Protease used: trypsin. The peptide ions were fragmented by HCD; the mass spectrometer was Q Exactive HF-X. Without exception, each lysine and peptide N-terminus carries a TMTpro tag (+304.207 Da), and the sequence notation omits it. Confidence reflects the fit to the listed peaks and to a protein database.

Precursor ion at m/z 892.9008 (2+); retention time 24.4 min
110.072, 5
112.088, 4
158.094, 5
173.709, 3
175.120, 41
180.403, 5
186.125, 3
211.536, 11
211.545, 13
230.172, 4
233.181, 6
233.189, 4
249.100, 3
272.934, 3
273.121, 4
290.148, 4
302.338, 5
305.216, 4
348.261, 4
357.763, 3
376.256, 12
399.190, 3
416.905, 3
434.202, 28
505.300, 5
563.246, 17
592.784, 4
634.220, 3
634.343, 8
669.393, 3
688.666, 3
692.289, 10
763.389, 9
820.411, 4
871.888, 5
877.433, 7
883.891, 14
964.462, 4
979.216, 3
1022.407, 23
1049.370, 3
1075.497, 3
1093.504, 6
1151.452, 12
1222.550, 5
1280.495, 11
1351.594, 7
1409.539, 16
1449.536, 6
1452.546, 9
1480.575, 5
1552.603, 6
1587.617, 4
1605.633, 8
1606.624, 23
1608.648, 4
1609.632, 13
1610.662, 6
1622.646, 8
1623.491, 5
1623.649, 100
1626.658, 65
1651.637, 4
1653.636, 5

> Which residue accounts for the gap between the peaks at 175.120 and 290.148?
The residue matching the gap of 115.028 is aspartate (D), residue mass 115.027.

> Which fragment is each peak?
- 175.120: y1
- 290.148: y2
- 434.202: y4
- 563.246: y5
- 692.289: y6
- 1022.407: y10
- 1151.452: y11
- 1280.495: y12
- 1409.539: y13
- 376.256: b1
- 505.300: b2
- 634.343: b3
- 763.389: b4
- 820.411: b5
- 877.433: b6
- 964.462: b7
- 1093.504: b8
- 1222.550: b9
- 1351.594: b10
- 1610.662: b13
- 158.094: y1-NH3
- 273.121: y2-NH3
- 1075.497: b8-H2O
- 348.261: a1
- 883.891: precursor-H2O^2
- 112.088: Imm-R-NH3
- 305.216: whole tag

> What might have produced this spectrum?
AEEEGGSEEEGSDR (prob. 99%)